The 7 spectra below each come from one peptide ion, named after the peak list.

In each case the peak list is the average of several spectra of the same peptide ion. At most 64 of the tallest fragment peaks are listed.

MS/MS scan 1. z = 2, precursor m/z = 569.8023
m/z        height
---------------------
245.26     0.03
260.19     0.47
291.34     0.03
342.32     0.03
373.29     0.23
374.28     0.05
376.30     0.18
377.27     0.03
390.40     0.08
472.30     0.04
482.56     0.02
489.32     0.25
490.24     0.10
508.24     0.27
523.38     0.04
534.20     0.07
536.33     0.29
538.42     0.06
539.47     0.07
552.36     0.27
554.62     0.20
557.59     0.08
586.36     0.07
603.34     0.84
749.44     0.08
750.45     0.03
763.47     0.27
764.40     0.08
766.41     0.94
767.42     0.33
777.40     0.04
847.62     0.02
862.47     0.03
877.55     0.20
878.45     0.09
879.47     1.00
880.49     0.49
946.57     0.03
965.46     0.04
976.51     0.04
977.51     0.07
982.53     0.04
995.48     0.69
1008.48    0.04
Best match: [+144.1021]-DLYNLNSR (99%)
PTMs: an iTRAQ 4-plex tag on the N-terminus | From protein: Alpha-amylase 3, chloroplastic (AMY3, Q94A41) | Order taken from the database: S7-R8
Ions assigned: 260.19 is b1; 373.29 is b2; 374.28 is b2 isotope; 376.30 is y3; 377.27 is y3 isotope; 472.30 is y4-NH3; 489.32 is y4; 490.24 is y4 isotope; 508.24 is a3; 536.33 is b3; 586.36 is y5-NH3; 603.34 is y5; 749.44 is y6-NH3; 750.45 is y6-NH3 isotope; 763.47 is b5; 764.40 is b5 isotope; 766.41 is y6; 767.42 is y6 isotope; 862.47 is y7-NH3; 877.55 is b6; 878.45 is b6 isotope; 879.47 is y7; 880.49 is y7 isotope; 946.57 is b7-H2O

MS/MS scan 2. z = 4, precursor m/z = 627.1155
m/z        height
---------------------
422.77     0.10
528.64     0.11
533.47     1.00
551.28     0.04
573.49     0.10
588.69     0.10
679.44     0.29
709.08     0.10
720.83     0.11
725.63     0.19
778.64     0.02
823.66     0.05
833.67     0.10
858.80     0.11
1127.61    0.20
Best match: [+144.1021]-VIGVEPTESAILSGGK[+144.1021]PGPHK[+144.1021] (90%)
PTMs: an iTRAQ 4-plex tag on the N-terminus, an iTRAQ 4-plex tag on K16 and an iTRAQ 4-plex tag on K21 | From protein: Cysteine synthase, chloroplastic/chromoplastic (OASB, P47999) | Order taken from the database: V1-T7, E8-S9, L12-S13, G14-K16, P17-K21
Ions assigned: 422.77 is y10+++; 533.47 is y8++; 679.44 is y5; 720.83 is b13++; 725.63 is y12++; 833.67 is y14++; 1127.61 is b10

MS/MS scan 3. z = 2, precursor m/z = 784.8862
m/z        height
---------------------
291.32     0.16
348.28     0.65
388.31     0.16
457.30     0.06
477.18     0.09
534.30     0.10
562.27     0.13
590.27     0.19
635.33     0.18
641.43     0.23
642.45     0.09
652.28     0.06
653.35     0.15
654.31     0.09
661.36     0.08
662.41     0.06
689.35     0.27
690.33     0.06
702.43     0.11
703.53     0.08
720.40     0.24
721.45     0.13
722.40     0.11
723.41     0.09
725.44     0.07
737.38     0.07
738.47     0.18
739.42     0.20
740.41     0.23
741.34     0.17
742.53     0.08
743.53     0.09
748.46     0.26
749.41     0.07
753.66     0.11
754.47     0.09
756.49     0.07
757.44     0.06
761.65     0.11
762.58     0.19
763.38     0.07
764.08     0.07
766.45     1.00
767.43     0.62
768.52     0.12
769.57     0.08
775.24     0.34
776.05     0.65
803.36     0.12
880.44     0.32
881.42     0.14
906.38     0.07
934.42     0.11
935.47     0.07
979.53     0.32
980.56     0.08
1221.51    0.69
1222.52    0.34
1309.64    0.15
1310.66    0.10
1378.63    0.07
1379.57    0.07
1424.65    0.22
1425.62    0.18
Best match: [+144.1021]-N[+0.9840]GC[+57.0215]IVNMTADGK[+144.1021] (99%)
PTMs: an iTRAQ 4-plex tag on the N-terminus, deamidation on N1, carbamidomethylation on C3 and an iTRAQ 4-plex tag on K12 | Order taken from the database: G2-C3, A9-D10
Ions assigned: 291.32 is y1; 348.28 is y2; 477.18 is b3; 534.30 is y4; 562.27 is a4; 590.27 is b4; 635.33 is y5; 661.36 is a5; 689.35 is b5; 690.33 is b5 isotope; 748.46 is y6-H2O; 766.45 is y6; 767.43 is y6 isotope; 776.05 is precursor-H2O++; 803.36 is b6; 880.44 is y7; 881.42 is y7 isotope; 906.38 is a7; 934.42 is b7; 935.47 is b7 isotope; 979.53 is y8; 980.56 is y8 isotope; 1221.51 is b10; 1222.52 is b10 isotope; 1309.64 is y11; 1310.66 is y11 isotope

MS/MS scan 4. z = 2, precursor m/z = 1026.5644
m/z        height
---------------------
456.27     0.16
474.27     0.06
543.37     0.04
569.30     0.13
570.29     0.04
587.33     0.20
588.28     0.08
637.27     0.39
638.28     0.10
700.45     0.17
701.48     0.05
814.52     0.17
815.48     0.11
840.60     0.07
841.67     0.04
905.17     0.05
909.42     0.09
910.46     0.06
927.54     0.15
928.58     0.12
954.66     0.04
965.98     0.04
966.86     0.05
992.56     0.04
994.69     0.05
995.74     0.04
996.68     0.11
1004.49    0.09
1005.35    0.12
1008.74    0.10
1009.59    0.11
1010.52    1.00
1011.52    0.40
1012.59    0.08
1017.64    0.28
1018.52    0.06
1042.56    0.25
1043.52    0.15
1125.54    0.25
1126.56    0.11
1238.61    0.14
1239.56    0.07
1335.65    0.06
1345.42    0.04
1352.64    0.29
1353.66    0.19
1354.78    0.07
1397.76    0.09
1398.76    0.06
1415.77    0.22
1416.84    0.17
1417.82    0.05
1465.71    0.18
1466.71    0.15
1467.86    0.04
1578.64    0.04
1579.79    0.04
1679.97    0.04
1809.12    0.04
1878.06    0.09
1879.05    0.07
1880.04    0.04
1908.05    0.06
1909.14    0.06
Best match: [+144.1021]-VETLLNLDTK[+144.1021]PYSDR (99%)
PTMs: an iTRAQ 4-plex tag on the N-terminus and an iTRAQ 4-plex tag on K10 | From protein: Glutamine synthetase, chloroplastic/mitochondrial (GLN2, Q43127) | Order taken from the database: P11-D14
Ions assigned: 456.27 is b3-H2O; 474.27 is b3; 569.30 is b4-H2O; 587.33 is b4; 588.28 is b4 isotope; 637.27 is y5; 638.28 is y5 isotope; 700.45 is b5; 701.48 is b5 isotope; 814.52 is b6; 815.48 is b6 isotope; 840.60 is y13++; 905.17 is y14++; 909.42 is y6; 927.54 is b7; 992.56 is y7-H2O; 1010.52 is y7; 1011.52 is y7 isotope; 1017.64 is precursor-H2O++; 1042.56 is b8; 1043.52 is b8 isotope; 1125.54 is y8; 1238.61 is y9; 1239.56 is y9 isotope; 1335.65 is y10-NH3; 1352.64 is y10; 1353.66 is y10 isotope; 1397.76 is b10-H2O; 1415.77 is b10; 1416.84 is b10 isotope; 1465.71 is y11; 1466.71 is y11 isotope; 1679.97 is y13; 1878.06 is b14; 1879.05 is b14 isotope

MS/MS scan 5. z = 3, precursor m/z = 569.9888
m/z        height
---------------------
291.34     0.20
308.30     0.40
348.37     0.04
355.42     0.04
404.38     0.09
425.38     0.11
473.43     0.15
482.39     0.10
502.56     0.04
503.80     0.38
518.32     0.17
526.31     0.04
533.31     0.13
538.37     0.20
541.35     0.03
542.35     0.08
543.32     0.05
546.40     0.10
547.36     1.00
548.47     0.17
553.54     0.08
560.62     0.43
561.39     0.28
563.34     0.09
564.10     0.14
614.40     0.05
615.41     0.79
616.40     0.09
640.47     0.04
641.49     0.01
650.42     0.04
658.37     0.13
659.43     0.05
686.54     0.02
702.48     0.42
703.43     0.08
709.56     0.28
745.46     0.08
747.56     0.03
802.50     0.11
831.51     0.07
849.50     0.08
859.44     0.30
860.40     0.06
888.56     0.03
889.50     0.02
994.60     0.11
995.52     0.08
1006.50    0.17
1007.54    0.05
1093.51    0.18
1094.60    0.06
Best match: [+144.1021]-IGEITSGGFSPNLK[+144.1021] (99%)
PTMs: an iTRAQ 4-plex tag on the N-terminus and an iTRAQ 4-plex tag on K14 | From protein: Aminomethyltransferase, mitochondrial (GDCST, O65396) | Order taken from the database: I1-T5
Ions assigned: 291.34 is y1; 308.30 is y4++; 404.38 is y2; 425.38 is y6++; 473.43 is y8-H2O++; 482.39 is y8++; 503.80 is b9++; 518.32 is y3; 538.37 is b10-H2O++; 547.36 is b10++; 564.10 is precursor-H2O+++; 615.41 is y4; 616.40 is y4 isotope; 658.37 is b5; 659.43 is b5 isotope; 702.48 is y5; 703.43 is y5 isotope; 709.56 is b13++; 745.46 is b6; 802.50 is b7; 831.51 is y6-H2O; 849.50 is y6; 859.44 is b8; 860.40 is b8 isotope; 888.56 is y7-H2O; 889.50 is y7-H2O isotope; 1006.50 is b9; 1007.54 is b9 isotope; 1093.51 is b10; 1094.60 is b10 isotope

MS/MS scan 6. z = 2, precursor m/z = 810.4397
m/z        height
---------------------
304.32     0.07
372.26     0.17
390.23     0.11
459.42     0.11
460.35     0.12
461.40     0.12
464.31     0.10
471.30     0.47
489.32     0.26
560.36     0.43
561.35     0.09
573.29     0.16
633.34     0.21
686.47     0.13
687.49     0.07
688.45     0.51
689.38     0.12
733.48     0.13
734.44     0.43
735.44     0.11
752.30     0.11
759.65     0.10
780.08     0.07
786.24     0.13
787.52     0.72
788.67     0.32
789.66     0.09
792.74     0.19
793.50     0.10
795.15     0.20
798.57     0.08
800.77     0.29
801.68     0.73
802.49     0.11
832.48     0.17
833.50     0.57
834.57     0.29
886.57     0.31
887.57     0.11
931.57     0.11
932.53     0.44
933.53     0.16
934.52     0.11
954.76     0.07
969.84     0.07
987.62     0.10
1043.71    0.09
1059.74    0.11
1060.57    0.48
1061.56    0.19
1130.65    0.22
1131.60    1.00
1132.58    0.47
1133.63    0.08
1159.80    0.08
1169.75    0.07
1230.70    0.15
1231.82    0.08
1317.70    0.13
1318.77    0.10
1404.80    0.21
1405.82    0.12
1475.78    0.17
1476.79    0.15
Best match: [+144.1021]-ASSVAQVVTSLQ[+0.9840]ER (99%)
PTMs: an iTRAQ 4-plex tag on the N-terminus and deamidation on Q12 | From protein: ATP synthase subunit alpha, chloroplastic (atpA, P56757) | Order taken from the database: S10-Q12, E13-R14
Ions assigned: 304.32 is y2; 372.26 is b3-H2O; 390.23 is b3; 471.30 is b4-H2O; 489.32 is b4; 560.36 is b5; 561.35 is b5 isotope; 633.34 is y5; 688.45 is b6; 689.38 is b6 isotope; 734.44 is y6; 735.44 is y6 isotope; 787.52 is b7; 788.67 is b7 isotope; 801.68 is precursor-H2O++; 833.50 is y7; 834.57 is y7 isotope; 886.57 is b8; 887.57 is b8 isotope; 932.53 is y8; 933.53 is y8 isotope; 987.62 is b9; 1060.57 is y9; 1061.56 is y9 isotope; 1131.60 is y10; 1132.58 is y10 isotope; 1159.80 is a11; 1169.75 is b11-H2O; 1230.70 is y11; 1231.82 is y11 isotope; 1317.70 is y12; 1318.77 is y12 isotope; 1404.80 is y13; 1405.82 is y13 isotope

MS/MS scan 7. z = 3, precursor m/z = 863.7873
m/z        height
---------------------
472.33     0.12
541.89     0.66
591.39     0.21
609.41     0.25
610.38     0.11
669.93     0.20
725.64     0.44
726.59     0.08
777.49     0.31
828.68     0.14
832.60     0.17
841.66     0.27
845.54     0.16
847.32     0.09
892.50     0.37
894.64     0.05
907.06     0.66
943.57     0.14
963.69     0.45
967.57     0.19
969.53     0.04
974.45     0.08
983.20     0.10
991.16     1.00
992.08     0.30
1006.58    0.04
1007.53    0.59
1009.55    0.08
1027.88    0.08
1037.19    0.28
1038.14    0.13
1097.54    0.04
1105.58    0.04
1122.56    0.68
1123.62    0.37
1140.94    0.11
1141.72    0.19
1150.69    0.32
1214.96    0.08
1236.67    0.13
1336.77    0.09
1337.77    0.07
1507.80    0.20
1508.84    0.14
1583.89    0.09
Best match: [+144.1021]-IITHPNFN[+0.9840]GNTLDN[+0.9840]DIM[+15.9949]LIK[+144.1021] (90%)
PTMs: an iTRAQ 4-plex tag on the N-terminus, deamidation on N8, deamidation on N14, oxidation on M17 and an iTRAQ 4-plex tag on K20 | Order taken from the database: I1-T3, P5-F7, G9-N10, T11-L12, L18-K20
Ions assigned: 472.33 is b3; 541.89 is b8++; 591.39 is b4-H2O; 609.41 is b4; 610.38 is b4 isotope; 725.64 is y11++ or b12-H2O++; 777.49 is y5; 892.50 is y6; 907.06 is b15++; 963.69 is b16++; 967.57 is b7; 991.16 is y16++; 1007.53 is y7; 1027.88 is b17-H2O++; 1037.19 is b17++; 1105.58 is y8-NH3; 1122.56 is y8; 1123.62 is y8 isotope; 1336.77 is y10; 1337.77 is y10 isotope; 1507.80 is y12; 1508.84 is y12 isotope

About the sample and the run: Sample source (organism): Arabidopsis thaliana. Fragmented using CID. Expect fragment mass errors of up to 0.5 m/z.